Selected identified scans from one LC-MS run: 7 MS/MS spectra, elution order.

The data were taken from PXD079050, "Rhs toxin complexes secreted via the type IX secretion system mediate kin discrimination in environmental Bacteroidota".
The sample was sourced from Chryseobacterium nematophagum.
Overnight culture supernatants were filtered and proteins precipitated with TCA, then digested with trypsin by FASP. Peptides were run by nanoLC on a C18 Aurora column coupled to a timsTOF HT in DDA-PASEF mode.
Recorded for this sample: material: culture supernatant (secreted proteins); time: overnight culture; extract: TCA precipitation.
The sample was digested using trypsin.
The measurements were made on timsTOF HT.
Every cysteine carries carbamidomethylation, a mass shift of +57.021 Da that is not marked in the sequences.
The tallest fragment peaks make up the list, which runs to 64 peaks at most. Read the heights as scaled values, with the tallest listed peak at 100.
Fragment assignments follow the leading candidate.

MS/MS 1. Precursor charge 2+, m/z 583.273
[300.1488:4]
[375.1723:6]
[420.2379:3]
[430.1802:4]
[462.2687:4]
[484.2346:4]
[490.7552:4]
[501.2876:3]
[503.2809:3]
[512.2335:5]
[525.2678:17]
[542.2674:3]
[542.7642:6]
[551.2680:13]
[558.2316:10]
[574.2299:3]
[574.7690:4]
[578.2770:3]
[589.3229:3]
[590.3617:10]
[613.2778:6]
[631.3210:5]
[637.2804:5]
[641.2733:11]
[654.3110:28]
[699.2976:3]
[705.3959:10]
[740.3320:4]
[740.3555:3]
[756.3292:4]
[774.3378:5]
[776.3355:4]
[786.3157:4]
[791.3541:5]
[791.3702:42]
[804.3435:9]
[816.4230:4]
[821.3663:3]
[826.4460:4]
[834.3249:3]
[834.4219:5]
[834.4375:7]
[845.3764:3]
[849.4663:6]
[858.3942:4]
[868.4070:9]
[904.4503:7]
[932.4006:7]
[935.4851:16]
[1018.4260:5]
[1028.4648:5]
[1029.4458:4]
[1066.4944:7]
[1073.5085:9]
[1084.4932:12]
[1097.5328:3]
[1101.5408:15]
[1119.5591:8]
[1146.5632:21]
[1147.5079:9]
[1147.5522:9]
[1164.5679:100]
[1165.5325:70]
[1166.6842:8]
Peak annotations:
y4	525.2678
y5 +E	654.3110
y6 +H	791.3702
y7 +L	904.4503
b3 +M(ox)NL	375.1723
b4 +H	512.2335
b5 +E	641.2733
b6 +Y	804.3435
b7 +Q	932.4006
y5-NH3	637.2804
y6-NH3	774.3378
b6-H2O	786.3157
a4	484.2346
a5	613.2778
precursor-CH4SO 2+	551.2680
precursor	1165.5325
HEYQ internal	558.2316
Match: M(ox)NLHEYQSK
Certainty: 99%
Modified residues: oxidation on M1; Protein: Succinate--CoA ligase [ADP-forming] subunit beta (sucC, A0A3M7L5H1); Stretches of unproven order: M1-N2, S8-K9
Probable second peptide in the scan: ETTEDKLSSR/2 at m/z 583.29, with y4 462.2687, y5 590.3617, y6 705.3959, y7 834.4375, y8 935.4851

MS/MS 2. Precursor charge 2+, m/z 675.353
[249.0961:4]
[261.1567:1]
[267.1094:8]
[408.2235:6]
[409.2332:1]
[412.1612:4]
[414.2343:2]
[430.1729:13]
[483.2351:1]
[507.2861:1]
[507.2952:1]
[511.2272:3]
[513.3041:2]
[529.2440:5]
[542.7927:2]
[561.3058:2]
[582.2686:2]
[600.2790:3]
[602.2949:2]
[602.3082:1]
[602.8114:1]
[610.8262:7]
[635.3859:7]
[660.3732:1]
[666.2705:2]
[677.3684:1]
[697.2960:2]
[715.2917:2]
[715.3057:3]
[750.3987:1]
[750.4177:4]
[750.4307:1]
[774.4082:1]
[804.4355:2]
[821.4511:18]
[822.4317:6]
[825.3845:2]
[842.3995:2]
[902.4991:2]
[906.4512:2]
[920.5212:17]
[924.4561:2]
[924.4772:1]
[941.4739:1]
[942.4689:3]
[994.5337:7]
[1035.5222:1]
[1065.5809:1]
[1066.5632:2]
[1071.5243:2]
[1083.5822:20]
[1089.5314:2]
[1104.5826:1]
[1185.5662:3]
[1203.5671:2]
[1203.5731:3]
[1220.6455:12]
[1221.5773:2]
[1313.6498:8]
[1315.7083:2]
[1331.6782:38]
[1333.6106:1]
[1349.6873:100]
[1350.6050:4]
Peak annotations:
y2 +NK	261.1567
y3 +F	408.2235
y4 +V	507.2952
y5 +K	635.3859
y6 +D	750.4177
y7 +A	821.4511
y8 +V	920.5212
y9 +Y	1083.5822
y10 +H	1220.6455
y10 2+	610.8262
b2 +EH	267.1094
b3 +Y	430.1729
b4 +V	529.2440
b5 +A	600.2790
b6 +D	715.3057
b8 +KV	942.4689
b9 +F	1089.5314
b10 +N	1203.5731
b10 2+	602.2949
y7-NH3	804.4355
y9-H2O	1065.5809
y9-NH3	1066.5632
y10-NH3 2+	602.3082
b2-H2O	249.0961
b3-H2O	412.1612
b4-H2O	511.2272
b5-H2O	582.2686
b6-H2O	697.2960
b7-H2O	825.3845
b8-H2O	924.4561
b9-H2O	1071.5243
b10-H2O	1185.5662
precursor	1349.6873
VADK internal	414.2343
y10-NH3 2+ M+1	602.8114
Match: EHYVADKVFNK
Certainty: 99%
Modified residues: none; Protein: S-adenosylmethionine synthase (metK, A0A3M7LEA7); Stretches of unproven order: none

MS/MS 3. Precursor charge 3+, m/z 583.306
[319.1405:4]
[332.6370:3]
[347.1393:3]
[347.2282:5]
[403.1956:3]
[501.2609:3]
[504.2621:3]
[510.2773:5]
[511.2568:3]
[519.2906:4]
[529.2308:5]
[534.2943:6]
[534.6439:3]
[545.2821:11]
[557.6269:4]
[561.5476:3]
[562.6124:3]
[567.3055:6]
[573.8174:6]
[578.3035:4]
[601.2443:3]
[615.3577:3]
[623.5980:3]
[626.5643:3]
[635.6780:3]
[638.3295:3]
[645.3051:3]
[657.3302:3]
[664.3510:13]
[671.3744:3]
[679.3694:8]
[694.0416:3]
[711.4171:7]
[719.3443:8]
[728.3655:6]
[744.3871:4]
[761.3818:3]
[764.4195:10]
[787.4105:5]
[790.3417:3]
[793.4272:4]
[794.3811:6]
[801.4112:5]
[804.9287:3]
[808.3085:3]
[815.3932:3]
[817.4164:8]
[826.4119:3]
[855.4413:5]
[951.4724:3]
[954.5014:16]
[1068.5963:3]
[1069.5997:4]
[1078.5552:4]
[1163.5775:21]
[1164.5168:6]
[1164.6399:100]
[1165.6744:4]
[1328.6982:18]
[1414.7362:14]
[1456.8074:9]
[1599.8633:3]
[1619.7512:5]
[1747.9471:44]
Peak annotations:
y3 +LSK	347.2282
y6 +QHV	711.4171
y8 +EN	954.5014
y9 2+ +L	534.2943
y10 +P	1164.6399
y11 2+ +Y	664.3510
y12 +S	1414.7362
y13 2+ +I	764.4195
b14 2+	801.4112
y10-H2O 2+	573.8174
b4-H2O	403.1956
PLENQH internal	719.3443
Match: YGISYPLENQHVLSK
Certainty: 99%
Modified residues: none; Stretches of unproven order: Y1-G2, E8-N9, Q10-V12, L13-S14

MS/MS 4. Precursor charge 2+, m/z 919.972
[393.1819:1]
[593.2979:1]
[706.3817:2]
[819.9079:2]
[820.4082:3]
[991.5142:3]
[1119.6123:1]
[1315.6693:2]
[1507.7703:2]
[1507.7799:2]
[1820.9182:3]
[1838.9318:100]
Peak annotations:
y3 +MDK	393.1819
y5 +SL	593.2979
y6 +I	706.3817
y9 +GLD	991.5142
y10 +K	1119.6123
y14	1507.7703
y15 2+ +M	819.9079
b13-H2O	1315.6693
precursor	1838.9318
y15 2+ M+1	820.4082
Match: TVMATTDKGLDISLMDK
Certainty: 90%
Modified residues: none; Protein: M13 family peptidase (D1632_14295, A0A3M7L7M8); Stretches of unproven order: T1-V2, A4-D7, G9-D11, S13-L14, M15-K17

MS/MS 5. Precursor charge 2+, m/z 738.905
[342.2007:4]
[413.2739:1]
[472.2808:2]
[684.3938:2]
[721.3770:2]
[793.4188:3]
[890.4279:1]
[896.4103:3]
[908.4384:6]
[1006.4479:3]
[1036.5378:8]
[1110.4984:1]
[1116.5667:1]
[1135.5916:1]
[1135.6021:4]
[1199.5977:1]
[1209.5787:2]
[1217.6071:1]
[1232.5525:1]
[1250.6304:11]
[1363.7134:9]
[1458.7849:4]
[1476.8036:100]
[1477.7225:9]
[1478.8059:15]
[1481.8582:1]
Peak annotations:
y7	793.4188
y8 +D	908.4384
y9 +K	1036.5378
y10 +V	1135.6021
y11 +D	1250.6304
y12 +L	1363.7134
b3 +ILD	342.2007
b6 +VKD	684.3938
b10	1116.5667
b11 +T	1217.6071
y4-H2O	472.2808
y8-H2O	890.4279
b11-H2O	1199.5977
precursor	1476.8036
Match: ILDVKDAMTETLK
Certainty: 99%
Modified residues: none; Stretches of unproven order: A7-E10, L12-K13

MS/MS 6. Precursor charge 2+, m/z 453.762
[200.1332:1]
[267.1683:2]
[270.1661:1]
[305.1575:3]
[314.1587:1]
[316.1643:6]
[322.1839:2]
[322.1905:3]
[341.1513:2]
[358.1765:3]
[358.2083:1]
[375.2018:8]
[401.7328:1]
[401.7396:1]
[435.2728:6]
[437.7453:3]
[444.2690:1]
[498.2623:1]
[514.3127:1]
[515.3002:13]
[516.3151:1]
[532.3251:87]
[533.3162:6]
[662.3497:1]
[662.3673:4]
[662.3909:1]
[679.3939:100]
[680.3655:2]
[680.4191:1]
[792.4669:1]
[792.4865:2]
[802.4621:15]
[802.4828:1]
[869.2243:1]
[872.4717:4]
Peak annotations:
y2 +FR	322.1905
y3 +I	435.2728
y4 +P	532.3251
y5 +F	679.3939
y6 +L	792.4669
b3 +NLF	375.2018
y2-NH3	305.1575
y4-H2O	514.3127
y4-NH3	515.3002
y5-NH3	662.3673
b3-NH3	358.1765
Match: NLFPIFR
Certainty: 99%
Modified residues: none; Protein: ROK family protein (D1632_01610, A0A3M7LF31); Stretches of unproven order: F6-R7

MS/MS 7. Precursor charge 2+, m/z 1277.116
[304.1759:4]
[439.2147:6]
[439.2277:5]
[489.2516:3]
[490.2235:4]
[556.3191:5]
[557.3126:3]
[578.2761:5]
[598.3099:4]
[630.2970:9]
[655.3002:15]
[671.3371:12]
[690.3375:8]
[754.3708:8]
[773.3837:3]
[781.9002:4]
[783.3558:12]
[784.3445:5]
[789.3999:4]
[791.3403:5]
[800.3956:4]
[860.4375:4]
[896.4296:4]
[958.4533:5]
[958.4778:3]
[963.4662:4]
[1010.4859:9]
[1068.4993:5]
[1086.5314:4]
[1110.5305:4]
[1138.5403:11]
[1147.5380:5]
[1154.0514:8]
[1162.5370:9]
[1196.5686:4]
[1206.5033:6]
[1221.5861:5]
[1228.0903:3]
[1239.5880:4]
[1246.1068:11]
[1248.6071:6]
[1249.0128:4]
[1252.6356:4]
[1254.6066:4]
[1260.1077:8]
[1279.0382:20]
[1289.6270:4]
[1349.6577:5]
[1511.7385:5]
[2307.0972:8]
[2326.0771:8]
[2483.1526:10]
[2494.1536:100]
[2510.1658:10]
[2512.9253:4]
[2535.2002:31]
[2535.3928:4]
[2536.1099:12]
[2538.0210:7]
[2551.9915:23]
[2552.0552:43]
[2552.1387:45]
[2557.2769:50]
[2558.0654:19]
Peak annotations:
y3 +YEK	439.2147
y5 +SE	655.3002
y6 +Q	783.3558
y7 +L	896.4296
y8 +N	1010.4859
y9 +Q	1138.5403
y19	2326.0771
b5	556.3191
b6 +D	671.3371
b8 +TW	958.4533
b9 +Q	1086.5314
b7-H2O	754.3708
b9-H2O	1068.4993
Match: LNSQIDTWQSELQNLQSEYEK
Certainty: 99%
Modified residues: none; Protein: OmpH family outer membrane protein (D1631_04800, A0A3M7TJK4); Stretches of unproven order: L1-N2, S3-I5, T7-W8, S10-L12, S17-E18, Y19-K21